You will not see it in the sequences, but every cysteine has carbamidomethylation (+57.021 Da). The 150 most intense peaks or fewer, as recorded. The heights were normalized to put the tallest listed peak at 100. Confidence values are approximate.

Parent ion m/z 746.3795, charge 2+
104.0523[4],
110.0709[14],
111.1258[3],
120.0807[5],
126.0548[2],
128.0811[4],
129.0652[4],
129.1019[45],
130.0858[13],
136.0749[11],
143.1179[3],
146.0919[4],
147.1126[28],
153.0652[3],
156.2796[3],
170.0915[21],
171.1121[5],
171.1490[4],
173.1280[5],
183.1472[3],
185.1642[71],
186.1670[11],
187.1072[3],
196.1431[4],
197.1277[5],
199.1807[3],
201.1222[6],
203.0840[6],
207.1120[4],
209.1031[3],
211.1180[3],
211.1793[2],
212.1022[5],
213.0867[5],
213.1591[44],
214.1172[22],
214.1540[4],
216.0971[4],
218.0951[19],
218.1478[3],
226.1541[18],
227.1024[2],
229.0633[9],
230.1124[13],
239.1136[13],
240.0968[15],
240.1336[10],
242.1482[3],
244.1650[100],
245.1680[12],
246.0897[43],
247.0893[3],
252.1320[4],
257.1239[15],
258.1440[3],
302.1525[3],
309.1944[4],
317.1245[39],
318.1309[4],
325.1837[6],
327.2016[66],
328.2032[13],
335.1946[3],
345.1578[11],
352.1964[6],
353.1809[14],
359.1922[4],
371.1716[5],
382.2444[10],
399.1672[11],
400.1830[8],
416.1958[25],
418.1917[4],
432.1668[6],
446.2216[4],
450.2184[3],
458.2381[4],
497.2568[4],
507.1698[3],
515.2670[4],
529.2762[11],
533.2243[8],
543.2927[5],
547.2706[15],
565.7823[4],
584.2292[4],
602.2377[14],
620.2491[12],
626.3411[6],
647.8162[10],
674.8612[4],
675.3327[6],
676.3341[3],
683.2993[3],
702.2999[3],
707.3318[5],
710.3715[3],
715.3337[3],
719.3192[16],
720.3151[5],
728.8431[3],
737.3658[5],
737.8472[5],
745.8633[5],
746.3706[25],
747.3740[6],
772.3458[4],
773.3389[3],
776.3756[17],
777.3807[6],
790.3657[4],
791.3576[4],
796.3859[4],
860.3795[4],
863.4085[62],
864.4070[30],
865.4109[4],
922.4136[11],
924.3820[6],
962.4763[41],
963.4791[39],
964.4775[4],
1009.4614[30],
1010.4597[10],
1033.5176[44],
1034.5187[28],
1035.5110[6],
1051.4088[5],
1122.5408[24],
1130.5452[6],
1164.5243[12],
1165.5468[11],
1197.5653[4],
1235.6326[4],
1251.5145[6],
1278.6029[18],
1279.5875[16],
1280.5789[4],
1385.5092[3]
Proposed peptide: QQIISSQDCTIAK
Reliability: highly likely
Lower-ranked matches: none close
Molecular formula: C61H106N18O23S; Precursor error: +3.1 ppm; Matched intensity: 17%; Bonds covered: 7 of 12; Protein's organism: Mytilus edulis
Peak assignments:
- 147.1126: y1
- 218.1478: y2
- 707.3318: y6
- 922.4136: y8
- 1009.4614: y9
- 1122.5408: y10
- 1235.6326: y11
- 257.1239: b2
- 129.1019: y1-H2O
- 130.0858: y1-NH3
- 201.1222: y2-NH3
- 239.1136: b2-H2O
- 240.0968: b2-NH3
- 352.1964: b3-H2O
- 353.1809: b3-NH3
- 737.3658: prec-H2O++
- 746.3706: prec++
- 1010.4597: y9 isotope
Likely interfering peptide: IVNMAVSTQTSDPK, 2+, precursor 745.88. Ions: b2 213.1591, y2 244.1650, b3 327.2016, y3 359.1922, y4 446.2216, b5 529.2762, y5 547.2706, y6 675.3327, y7 776.3756, y8 863.4085, y9 962.4763, y10 1033.5176, y12 1278.6029

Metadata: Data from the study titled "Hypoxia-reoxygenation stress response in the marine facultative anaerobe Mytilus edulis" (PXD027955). The material is from Mytilus edulis. The proteins had been digested by trypsin. Instrument for these spectra: Q Exactive.